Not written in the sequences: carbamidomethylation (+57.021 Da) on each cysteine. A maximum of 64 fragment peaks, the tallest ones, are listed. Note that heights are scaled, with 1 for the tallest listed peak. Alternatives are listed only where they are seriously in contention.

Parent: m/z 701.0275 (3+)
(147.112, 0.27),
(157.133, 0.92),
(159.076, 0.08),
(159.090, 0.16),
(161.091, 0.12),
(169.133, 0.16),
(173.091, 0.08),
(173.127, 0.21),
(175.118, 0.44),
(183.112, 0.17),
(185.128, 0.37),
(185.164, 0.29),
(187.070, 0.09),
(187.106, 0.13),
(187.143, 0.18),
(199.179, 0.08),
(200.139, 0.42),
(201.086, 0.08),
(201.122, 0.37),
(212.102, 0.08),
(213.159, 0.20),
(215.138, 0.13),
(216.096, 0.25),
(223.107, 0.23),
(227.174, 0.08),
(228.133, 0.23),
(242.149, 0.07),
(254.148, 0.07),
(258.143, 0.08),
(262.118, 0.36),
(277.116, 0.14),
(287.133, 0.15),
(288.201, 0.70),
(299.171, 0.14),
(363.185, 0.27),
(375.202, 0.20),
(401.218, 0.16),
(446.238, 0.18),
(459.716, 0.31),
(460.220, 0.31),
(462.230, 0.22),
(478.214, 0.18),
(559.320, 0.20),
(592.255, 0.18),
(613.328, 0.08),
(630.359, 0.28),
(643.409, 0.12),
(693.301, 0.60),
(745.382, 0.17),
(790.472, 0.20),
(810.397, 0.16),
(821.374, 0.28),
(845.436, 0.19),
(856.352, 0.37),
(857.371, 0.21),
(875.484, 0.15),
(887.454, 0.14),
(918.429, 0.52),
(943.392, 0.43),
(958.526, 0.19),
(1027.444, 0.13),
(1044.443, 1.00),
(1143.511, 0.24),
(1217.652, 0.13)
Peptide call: AIFNLASQLVTSYTNDSEK 90%
Formula: C92H145N23O33; Error: +11.0 ppm; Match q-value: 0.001; From protein: DUF6824 domain-containing protein (PTTT1_LOCUS39682, A0A8J9TA19); Organism: Phaeodactylum tricornutum; Precursor neutral mass: 2100.061 Da
Annotated peaks: 147.112 = y1, 363.185 = y3, 478.214 = y4, 592.255 = y5, 693.301 = y6, 943.392 = y8, 1044.443 = y9, 1143.511 = y10, 185.128 = b2, 446.238 = b4, 559.320 = b5, 630.359 = b6, 958.526 = b9, 258.143 = y2-H2O, 173.091 = y3-H2O^2, 613.328 = b6-NH3, 157.133 = a2, 287.133 = internal-ASQ, 299.171 = internal-NLA, 375.202 = internal-IFN

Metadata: In terms of species, the sample is from Phaeodactylum tricornutum. Sample details: material: cells. The protease used was trypsin. Instrument used: Q Exactive Plus.